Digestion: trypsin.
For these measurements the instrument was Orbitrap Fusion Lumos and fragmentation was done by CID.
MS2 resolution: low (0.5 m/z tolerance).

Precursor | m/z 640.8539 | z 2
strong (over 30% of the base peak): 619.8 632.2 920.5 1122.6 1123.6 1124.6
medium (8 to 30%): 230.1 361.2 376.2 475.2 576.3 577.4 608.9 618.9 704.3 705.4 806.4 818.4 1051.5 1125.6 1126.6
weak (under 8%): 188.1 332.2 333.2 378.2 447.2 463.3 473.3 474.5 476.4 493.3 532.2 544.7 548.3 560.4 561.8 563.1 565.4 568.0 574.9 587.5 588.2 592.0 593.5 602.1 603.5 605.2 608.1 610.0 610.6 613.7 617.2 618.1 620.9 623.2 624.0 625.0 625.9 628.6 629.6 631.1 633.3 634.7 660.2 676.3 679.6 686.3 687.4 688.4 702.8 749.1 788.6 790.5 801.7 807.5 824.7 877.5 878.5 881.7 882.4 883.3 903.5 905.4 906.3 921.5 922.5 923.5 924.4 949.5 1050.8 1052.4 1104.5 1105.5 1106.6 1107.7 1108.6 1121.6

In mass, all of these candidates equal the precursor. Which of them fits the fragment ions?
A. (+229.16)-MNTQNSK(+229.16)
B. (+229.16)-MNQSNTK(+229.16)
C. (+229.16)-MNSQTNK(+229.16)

The answer is A. Compare the matched b and y ions: 12 for A, 7 for B and 7 for C.

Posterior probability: 99%
Explained peaks:
ion	m/z
a1+	333.2
b1+	361.2
y1+	376.2
a2+	447.2
y2+	463.3
b2+	475.2
b2+ isotope	476.4
a3+	548.3
b3+	576.3
y3+	577.4
precursor-H2O++	632.2
b4+	704.3
y4+	705.4
y5+	806.4
y5+ isotope	807.5
b5+	818.4
y6-NH3+	903.5
b6+	905.4
b6+ isotope	906.3
y6+	920.5
y6+ isotope	921.5